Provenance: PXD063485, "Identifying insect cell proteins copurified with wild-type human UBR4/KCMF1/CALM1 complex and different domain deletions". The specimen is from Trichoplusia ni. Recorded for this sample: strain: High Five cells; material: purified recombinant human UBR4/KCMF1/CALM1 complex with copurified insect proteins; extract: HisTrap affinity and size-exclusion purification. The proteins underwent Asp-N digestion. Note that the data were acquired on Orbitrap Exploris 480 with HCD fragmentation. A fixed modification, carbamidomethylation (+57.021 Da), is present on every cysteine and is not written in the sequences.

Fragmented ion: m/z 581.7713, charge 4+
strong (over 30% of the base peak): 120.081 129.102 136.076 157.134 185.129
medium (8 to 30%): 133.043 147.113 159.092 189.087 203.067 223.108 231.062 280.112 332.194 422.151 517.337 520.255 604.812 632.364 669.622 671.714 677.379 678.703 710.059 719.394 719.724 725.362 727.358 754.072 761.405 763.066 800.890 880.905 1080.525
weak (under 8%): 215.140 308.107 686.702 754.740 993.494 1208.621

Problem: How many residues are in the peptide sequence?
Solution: 19 residues in total.

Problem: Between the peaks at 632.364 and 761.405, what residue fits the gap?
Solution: The residue mass of glutamate (E) is 129.043, which matches the gap of 129.041.

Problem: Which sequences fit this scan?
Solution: ALESYCFNMKSTMEDEKLK
Confidence in the match: very strong
Next best: none

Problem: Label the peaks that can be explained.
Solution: y1 = 147.113; y4 = 517.337; y5 = 632.364; y6 = 761.405; y8 = 993.494; y9 = 1080.525; y10 = 1208.621; y10^2 = 604.812; y12^2 = 727.358; y13^2 = 800.890; y14^2 = 880.905; b2 = 185.129; y1-18 = 129.102; a2 = 157.134; int. ST = 189.087; int. CF-28 = 280.112; int. CF = 308.107; int. CFN = 422.151; Imm-F = 120.081; Imm-C(cam) = 133.043; Imm-Y = 136.076

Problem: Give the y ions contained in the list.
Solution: y1, y4, y5, y6, y8, y9, y10, y12, y13 and y14.

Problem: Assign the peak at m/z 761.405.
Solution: Assignment for m/z 761.405: y6, i.e. the last 6 residues (EDEKLK), charge 1+.